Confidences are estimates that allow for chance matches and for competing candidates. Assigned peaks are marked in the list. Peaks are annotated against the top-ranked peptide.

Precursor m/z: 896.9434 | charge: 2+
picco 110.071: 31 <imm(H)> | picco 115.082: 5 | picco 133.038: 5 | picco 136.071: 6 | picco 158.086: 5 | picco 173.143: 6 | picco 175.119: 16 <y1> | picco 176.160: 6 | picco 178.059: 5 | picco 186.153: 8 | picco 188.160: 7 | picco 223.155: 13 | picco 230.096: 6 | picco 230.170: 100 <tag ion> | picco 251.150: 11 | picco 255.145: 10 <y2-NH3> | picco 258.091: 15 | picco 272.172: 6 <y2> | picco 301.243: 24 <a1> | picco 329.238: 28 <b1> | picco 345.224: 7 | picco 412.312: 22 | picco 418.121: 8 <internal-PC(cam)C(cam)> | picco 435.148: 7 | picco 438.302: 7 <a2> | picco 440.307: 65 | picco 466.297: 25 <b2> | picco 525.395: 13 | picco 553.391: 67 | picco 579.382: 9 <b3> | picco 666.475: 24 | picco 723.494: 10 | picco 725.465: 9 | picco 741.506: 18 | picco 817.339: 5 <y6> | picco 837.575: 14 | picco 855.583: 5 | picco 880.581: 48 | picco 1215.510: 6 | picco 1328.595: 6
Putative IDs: {"(tmt)-VHLFSYPC(cam)C(cam)QPR": 0.99}
Calculated monoisotopic mass: 1791.8752 Da; Cleavages seen: 6 of 11; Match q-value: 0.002; Protein match: Echinoderm microtubule-associated protein-like 2 (EML2, O95834); Location: 597-608; Measured neutral mass: 1791.872 Da; Stretches of unproven order: F4-Y6, P7-Q10

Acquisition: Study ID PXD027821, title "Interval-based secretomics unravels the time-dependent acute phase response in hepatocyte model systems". Organism: Homo sapiens. Sample details: material: secretome (cell culture supernatant). Digestion protease: trypsin. Mass spectrometer used: Q Exactive.